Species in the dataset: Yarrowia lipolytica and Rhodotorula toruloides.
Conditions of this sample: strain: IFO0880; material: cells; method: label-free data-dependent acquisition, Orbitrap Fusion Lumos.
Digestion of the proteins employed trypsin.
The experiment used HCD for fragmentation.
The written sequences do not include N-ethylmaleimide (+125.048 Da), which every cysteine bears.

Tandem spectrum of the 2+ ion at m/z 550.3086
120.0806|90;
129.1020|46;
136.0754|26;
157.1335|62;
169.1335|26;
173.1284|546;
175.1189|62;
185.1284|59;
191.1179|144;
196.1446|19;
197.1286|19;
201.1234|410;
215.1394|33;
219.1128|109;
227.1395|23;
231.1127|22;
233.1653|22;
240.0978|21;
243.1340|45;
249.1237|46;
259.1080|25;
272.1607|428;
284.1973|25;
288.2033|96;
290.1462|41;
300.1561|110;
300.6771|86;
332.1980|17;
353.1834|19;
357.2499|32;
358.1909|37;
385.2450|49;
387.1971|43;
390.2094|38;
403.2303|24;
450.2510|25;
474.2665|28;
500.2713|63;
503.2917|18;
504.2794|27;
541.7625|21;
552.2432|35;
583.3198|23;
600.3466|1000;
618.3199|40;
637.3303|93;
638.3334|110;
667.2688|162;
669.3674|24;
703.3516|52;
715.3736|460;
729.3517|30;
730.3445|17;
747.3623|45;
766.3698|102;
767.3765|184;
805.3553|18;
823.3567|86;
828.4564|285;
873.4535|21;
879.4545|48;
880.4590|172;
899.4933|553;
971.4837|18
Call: SLALDPLTNR (prob. 0.99)
Mods: none
Elemental formula: C47H82N14O16
Calculated monoisotopic mass: 1098.6033 Da
Error: -0.6 ppm
Intensity explained: 66%
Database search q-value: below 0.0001
Cleavage: one end was not made by the enzyme
Identified fragments: internal LA-CO 157.1335, a2 173.1284, y1 175.1189, internal LA 185.1284, internal LT-H2O 197.1286, b2 201.1234, internal LT 215.1394, b3 272.1607, internal ALD 300.1561, y5^2+ 300.6771, a4 357.2499, y6^2+ 358.1909, b4 385.2450, y3 390.2094, y8^2+ 450.2510, b5 500.2713, y4 503.2917, y5-NH3 583.3198, y5 600.3466, y6 715.3736, y7 828.4564, y8 899.4933